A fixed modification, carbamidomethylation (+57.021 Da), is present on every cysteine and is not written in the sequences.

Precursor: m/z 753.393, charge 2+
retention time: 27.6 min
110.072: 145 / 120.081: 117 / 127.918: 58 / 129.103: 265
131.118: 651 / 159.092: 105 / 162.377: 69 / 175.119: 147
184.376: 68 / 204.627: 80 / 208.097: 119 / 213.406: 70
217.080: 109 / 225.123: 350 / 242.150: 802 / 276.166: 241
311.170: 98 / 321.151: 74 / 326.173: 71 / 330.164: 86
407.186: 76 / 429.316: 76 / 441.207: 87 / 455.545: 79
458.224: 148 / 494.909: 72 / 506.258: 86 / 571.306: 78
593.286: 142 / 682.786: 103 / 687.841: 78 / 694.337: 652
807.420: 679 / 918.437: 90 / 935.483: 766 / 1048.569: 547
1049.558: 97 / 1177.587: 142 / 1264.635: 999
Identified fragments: y1 +R at 175.12 | y2 +T at 276.17 | y4 +TE at 506.26 | y5 +S at 593.29 | y6 +T at 694.34 | y7 +I at 807.42 | y8 +Q at 935.48 | y9 +I at 1048.57 | y11 +SE at 1264.64 | b2 +LQ at 242.15 | b4 +SE at 458.22 | b5 +I at 571.31 | y12-H2O 2+ at 687.84 | b2-NH3 at 225.12 | b3-H2O at 311.17 | internal SE at 217.08 | internal SEI at 330.16
Sequence: LQSEIQITSTETR (almost certain, 99%)
PTMs: none | Formula: C62H108N18O25 | Theoretical neutral mass: 1504.7733 Da | Matched intensity: 69% | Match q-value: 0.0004 | Measured neutral mass: 1504.771 Da | Order not fixed by the main ion series: L1-Q2, S3-E4, T10-E11

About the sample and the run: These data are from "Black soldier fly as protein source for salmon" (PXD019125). Organism of origin: Salmo salar. Conditions of this sample: material: skin mucus; time: 7 weeks of feeding. Proteins were subjected to digestion with trypsin. Instrument: Q Exactive; fragmentation: HCD.